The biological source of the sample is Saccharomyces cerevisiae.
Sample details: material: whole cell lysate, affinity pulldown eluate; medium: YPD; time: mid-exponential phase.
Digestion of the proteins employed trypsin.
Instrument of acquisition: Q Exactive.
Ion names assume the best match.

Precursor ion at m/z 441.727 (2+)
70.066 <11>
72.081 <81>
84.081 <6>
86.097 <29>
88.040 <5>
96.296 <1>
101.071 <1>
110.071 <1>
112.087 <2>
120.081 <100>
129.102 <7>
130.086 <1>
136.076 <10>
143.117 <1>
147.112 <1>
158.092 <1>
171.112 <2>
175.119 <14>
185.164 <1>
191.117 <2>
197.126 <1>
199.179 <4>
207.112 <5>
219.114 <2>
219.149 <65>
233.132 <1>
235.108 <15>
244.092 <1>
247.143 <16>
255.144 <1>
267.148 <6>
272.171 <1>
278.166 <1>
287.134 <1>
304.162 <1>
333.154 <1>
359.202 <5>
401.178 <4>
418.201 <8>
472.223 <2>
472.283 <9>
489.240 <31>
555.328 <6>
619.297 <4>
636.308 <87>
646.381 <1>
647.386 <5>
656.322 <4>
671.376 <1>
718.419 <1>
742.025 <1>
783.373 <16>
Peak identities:
175.119,y1
304.162,y2
418.201,y3
489.240,y4
636.308,y5
783.373,y6
247.143,b2
158.092,y1-NH3
287.134,y2-NH3
401.178,y3-NH3
219.149,a2
191.117,internal FA-CO
219.114,internal FA
244.092,internal NE
333.154,internal FAN
72.081,imm. V
112.087,imm. R-NH3
120.081,imm. F
Match: VFFANER (0.99)
Modified residues: none | Calculated mass: 881.4396 Da | Share of listed intensity explained: 74% | Cleavages seen: 6 of 6 | Species: Saccharomyces cerevisiae | Observed mass: 881.439 Da